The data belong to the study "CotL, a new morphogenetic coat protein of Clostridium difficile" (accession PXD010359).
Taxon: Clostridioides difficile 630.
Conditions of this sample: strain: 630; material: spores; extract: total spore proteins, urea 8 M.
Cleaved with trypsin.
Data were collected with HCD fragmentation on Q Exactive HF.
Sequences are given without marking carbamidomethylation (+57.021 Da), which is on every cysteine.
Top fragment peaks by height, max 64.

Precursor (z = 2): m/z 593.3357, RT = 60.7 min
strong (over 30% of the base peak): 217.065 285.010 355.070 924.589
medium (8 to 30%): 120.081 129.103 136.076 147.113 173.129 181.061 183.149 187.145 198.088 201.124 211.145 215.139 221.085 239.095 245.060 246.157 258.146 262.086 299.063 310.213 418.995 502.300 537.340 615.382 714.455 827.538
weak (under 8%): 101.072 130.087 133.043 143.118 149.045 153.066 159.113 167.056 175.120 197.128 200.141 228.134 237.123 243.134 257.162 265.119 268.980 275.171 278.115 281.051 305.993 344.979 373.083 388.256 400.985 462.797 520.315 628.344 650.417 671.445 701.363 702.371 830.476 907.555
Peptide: M[Oxidation]NPLVINLQK (99%)
Modified residues: oxidation on M1
Chemical formula: C52H92N14O15S
Mass error: -1.6 ppm
Cleavages seen: 8 of 9
Protein's organism: Clostridioides difficile
Measured neutral mass: 1184.657 Da
Annotation:
924.589 → y8
129.103 → y1-H2O
262.086 → b2
615.382 → y5
714.455 → y6
147.113 → y1
827.538 → y7
245.060 → b2-NH3
502.300 → y4
258.146 → y2-NH3
198.088 → b2-CH4SO
310.213 → internal-PLV
537.340 → internal-PLVIN
101.072 → immonium Q
462.797 → y8++
130.087 → y1-NH3
275.171 → y2
388.256 → y3
257.162 → y2-H2O
907.555 → y8-NH3